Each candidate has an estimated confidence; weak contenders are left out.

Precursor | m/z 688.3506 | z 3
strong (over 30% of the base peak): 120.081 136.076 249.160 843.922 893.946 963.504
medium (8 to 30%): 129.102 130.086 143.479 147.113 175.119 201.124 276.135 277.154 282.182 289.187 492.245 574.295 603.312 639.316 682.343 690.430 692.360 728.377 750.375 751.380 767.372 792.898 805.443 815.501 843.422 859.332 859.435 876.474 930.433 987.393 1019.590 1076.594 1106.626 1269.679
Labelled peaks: 120.081 is imm(F) | 129.102 is y1-H2O | 130.086 is y1-NH3 | 136.076 is imm(Y) | 147.113 is y1 | 201.124 is y2-NH3 | 249.160 is a2 | 277.154 is b2 | 289.187 is y3 | 682.343 is prec-H2O+++ | 728.377 is y13++ | 792.898 is y14++ | 815.501 is y7 | 843.422 is y15++ | 843.922 is y15++ 13C | 893.946 is y16++ | 1019.590 is y9 | 1106.626 is y10 | 1269.679 is y11
Top hit: YLTTEGEYSGFEVK[+57.0215]IAAK
Estimated confidence: about even
Next best: YLTTEGEYSGFE[+57.0215]VKIAAK [less likely]

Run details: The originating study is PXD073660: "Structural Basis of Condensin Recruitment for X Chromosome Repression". Taxon: Caenorhabditis elegans. Conditions of this sample: treatment: BS3 cross-linking; dose: 0.5 mM BS3; extract: in-gel trypsin digest of cross-linked bands. Digestion enzyme: trypsin. Analysis was carried out on Orbitrap Ascend.